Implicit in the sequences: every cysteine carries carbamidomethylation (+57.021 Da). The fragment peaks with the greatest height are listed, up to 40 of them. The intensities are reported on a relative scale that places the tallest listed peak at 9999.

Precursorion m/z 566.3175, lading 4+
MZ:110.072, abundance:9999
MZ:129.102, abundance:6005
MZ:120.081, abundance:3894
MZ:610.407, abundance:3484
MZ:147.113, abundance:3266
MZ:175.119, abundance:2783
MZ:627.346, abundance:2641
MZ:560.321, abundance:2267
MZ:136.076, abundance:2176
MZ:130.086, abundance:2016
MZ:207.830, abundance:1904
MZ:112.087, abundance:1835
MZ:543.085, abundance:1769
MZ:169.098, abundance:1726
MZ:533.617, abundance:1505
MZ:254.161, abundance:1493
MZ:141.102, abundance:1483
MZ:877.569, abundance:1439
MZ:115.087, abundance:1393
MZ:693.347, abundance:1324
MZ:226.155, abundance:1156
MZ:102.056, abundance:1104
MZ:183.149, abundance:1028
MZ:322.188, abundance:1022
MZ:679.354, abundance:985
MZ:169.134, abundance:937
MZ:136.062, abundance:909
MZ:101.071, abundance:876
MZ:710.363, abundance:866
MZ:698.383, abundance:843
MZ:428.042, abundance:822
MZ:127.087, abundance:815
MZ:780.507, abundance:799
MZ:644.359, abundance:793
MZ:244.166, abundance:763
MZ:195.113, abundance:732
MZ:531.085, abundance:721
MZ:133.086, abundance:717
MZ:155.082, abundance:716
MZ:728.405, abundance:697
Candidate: REILDAPVRS(ph)PAPAVPRPIK - 90%
Precursor error: -0.0 ppm; Share of listed intensity explained: 40%; Backbone bonds with an ion: 6 of 19; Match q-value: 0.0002; From protein: Zn(2)-C6 fungal-type domain-containing protein (NCU02012, Q7SFM0); Location: 203-222; Taxon: Neurospora crassa
Assigned peaks:
MZ:110.072, abundance:9999, annotation:?
MZ:129.102, abundance:6005, annotation:y1-18
MZ:120.081, abundance:3894, annotation:?
MZ:610.407, abundance:3484, annotation:y5
MZ:147.113, abundance:3266, annotation:y1
MZ:175.119, abundance:2783, annotation:?
MZ:627.346, abundance:2641, annotation:b5
MZ:560.321, abundance:2267, annotation:b10-98^2
MZ:136.076, abundance:2176, annotation:?
MZ:130.086, abundance:2016, annotation:y1-17
MZ:207.830, abundance:1904, annotation:?
MZ:112.087, abundance:1835, annotation:immonium R-17
MZ:543.085, abundance:1769, annotation:?
MZ:169.098, abundance:1726, annotation:?
MZ:533.617, abundance:1505, annotation:?
MZ:254.161, abundance:1493, annotation:?
MZ:141.102, abundance:1483, annotation:?
MZ:877.569, abundance:1439, annotation:y8
MZ:115.087, abundance:1393, annotation:?
MZ:693.347, abundance:1324, annotation:b12^2
MZ:226.155, abundance:1156, annotation:?
MZ:102.056, abundance:1104, annotation:immonium E
MZ:183.149, abundance:1028, annotation:?
MZ:322.188, abundance:1022, annotation:?
MZ:679.354, abundance:985, annotation:?
MZ:169.134, abundance:937, annotation:?
MZ:136.062, abundance:909, annotation:?
MZ:101.071, abundance:876, annotation:?
MZ:710.363, abundance:866, annotation:?
MZ:698.383, abundance:843, annotation:b6
MZ:428.042, abundance:822, annotation:?
MZ:127.087, abundance:815, annotation:?
MZ:780.507, abundance:799, annotation:y7
MZ:644.359, abundance:793, annotation:b12-98^2
MZ:244.166, abundance:763, annotation:?
MZ:195.113, abundance:732, annotation:?
MZ:531.085, abundance:721, annotation:?
MZ:133.086, abundance:717, annotation:?
MZ:155.082, abundance:716, annotation:?
MZ:728.405, abundance:697, annotation:b14-98^2

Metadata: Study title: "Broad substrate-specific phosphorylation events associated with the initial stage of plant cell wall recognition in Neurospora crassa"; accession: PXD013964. The analysed material came from Neurospora crassa. The proteins underwent trypsin digestion. The data come from Q Exactive.